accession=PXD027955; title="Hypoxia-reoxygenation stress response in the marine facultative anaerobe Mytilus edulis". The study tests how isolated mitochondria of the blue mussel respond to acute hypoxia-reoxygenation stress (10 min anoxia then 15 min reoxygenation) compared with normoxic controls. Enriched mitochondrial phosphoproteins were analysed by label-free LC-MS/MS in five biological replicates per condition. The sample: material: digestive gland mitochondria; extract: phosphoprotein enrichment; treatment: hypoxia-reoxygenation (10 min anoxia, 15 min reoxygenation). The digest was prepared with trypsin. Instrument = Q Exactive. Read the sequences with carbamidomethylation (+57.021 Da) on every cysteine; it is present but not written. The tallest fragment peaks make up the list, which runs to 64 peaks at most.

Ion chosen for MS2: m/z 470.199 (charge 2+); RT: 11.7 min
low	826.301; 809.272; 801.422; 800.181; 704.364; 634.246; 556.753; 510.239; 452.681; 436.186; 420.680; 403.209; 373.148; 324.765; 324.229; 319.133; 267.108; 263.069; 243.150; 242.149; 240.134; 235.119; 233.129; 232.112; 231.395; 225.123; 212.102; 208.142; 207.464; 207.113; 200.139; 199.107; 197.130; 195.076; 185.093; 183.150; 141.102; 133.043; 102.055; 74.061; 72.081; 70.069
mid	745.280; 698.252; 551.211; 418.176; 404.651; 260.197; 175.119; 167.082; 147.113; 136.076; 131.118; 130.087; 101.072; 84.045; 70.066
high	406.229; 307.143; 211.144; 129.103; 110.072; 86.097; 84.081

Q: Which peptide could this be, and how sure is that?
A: IQM(+15.99)DECK
Certainty: very high
Close rivals: none found

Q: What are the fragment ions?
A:
immonium E-H2O	84.045
immonium K-NH3	84.081
immonium L/I	86.097
immonium Q	101.072
immonium E	102.055
y1-H2O	129.103
y1-NH3	130.087
immonium C(cam)	133.043
y1	147.113
b2-NH3	225.123
b2	242.149
y4-H2O^2	267.108
y2	307.143
y6-H2O^2	404.651
y3-H2O	418.176
y3	436.186
y4	551.211
y5-CH4SO	634.246
y5	698.252
y6-NH3	809.272
y6	826.301